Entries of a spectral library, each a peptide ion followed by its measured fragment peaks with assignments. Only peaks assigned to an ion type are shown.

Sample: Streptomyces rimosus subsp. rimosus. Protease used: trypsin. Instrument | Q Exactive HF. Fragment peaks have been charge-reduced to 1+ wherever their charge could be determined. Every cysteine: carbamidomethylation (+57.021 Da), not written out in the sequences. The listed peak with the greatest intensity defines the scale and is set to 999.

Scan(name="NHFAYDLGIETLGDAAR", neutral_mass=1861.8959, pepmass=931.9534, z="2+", ms2={136.076: (47, "imm(Y)"), 175.120: (161, "y1"), 224.115: (78, "a2"), 235.083: (407, "b2-NH3"), 246.156: (32, "y2"), 252.110: (999, "b2"), 285.134: (53, "internal HF"), 317.194: (249, "y3"), 381.168: (67, "b3-H2O"), 382.150: (148, "b3-NH3"), 399.179: (504, "b3"), 453.189: (101, "b4-NH3"), 470.215: (247, "b4"), 489.242: (54, "y5"), 602.327: (47, "y6"), 633.283: (36, "b5"), 703.375: (133, "y7"), 731.281: (63, "b6-NH3"), 748.304: (119, "b6"), 832.418: (117, "y8"), 861.396: (38, "b7"), 874.939: (46, "y16²⁺"), 923.442: (47, "precursor-NH3²⁺"), 945.504: (73, "y9"), 1002.523: (500, "y10"), 1031.503: (35, "b9"), 1115.608: (448, "y11"), 1230.636: (314, "y12"), 1261.589: (31, "b11"), 1393.699: (494, "y13"), 1464.736: (786, "y14"), 1611.804: (763, "y15")})
Estimated probability: 99%